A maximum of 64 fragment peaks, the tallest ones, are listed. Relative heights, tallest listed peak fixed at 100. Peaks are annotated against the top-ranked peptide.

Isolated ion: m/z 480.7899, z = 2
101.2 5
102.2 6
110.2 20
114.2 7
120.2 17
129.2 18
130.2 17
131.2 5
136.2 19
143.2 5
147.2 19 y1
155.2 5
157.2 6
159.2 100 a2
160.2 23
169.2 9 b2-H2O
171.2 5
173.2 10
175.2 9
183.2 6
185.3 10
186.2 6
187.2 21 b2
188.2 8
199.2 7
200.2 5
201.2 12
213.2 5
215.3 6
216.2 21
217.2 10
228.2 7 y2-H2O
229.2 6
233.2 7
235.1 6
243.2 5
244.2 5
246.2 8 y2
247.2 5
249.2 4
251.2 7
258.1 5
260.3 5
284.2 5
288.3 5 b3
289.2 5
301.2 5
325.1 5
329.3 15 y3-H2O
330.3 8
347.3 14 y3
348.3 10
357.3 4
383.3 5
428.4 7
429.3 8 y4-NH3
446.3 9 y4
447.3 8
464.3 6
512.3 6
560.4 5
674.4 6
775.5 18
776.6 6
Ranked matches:
- SVTNIVTVK [high]
PTMs: none | Formula: C42H77N11O14 | Calculated mass: 959.5651 Da | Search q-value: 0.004 | Taxon: Apis mellifera | Peptide ends: one end was not made by the enzyme | Order not fixed by the main ion series: S1-V2, N4-I5

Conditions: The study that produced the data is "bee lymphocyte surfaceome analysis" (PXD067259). Sample origin: Apis mellifera. Hemolymph hemocytes pelleted, washed with EDTA-DPBS or EDTA-ABC, cell-surface shaving with trypsin 1 h at 37°C, supernatant further digested 16 h, Omix tip cleanup; nano LC (uPAC column) on Orbitrap Exploris 240, 60 min DDA shotgun. The protease here was trypsin. The instrument was Orbitrap Exploris 240, and the fragmentation method was HCD. Fragment masses are of low resolution, good to about 0.5 m/z.